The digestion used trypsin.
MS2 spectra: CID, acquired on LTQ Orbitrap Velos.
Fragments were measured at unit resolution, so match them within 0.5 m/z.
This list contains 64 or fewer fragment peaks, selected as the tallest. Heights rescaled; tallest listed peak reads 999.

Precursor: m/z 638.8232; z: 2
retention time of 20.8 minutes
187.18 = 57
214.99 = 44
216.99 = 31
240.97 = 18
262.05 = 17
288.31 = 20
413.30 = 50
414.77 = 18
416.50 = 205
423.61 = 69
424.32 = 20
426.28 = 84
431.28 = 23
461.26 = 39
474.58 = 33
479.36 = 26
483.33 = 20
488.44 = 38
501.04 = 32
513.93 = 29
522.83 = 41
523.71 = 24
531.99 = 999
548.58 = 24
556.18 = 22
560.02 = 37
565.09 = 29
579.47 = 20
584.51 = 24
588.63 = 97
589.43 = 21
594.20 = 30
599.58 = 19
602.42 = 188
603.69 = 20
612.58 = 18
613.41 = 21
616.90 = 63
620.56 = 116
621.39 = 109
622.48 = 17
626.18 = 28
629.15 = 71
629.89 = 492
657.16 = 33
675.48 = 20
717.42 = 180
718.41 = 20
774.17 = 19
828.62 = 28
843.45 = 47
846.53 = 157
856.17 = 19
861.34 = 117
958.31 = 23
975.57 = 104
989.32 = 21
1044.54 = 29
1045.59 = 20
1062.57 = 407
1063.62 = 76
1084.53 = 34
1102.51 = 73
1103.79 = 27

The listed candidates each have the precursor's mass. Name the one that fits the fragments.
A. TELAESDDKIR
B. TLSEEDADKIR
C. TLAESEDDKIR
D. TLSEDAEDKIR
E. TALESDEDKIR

The answer is B.

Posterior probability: 99%
Marked peaks: 187.18 = a2, 288.31 = y2, 413.30 = b4-18, 416.50 = y3, 431.28 = b4, 488.44 = y8(2+), 531.99 = y9(2+), 588.63 = y10(2+), 602.42 = y5, 629.89 = prec-18(2+), 675.48 = b6, 717.42 = y6, 843.45 = b8-18, 846.53 = y7, 861.34 = b8, 975.57 = y8, 1044.54 = y9-18, 1062.57 = y9, 1063.62 = y9 iso1, 1084.53 = b10-18, 1102.51 = b10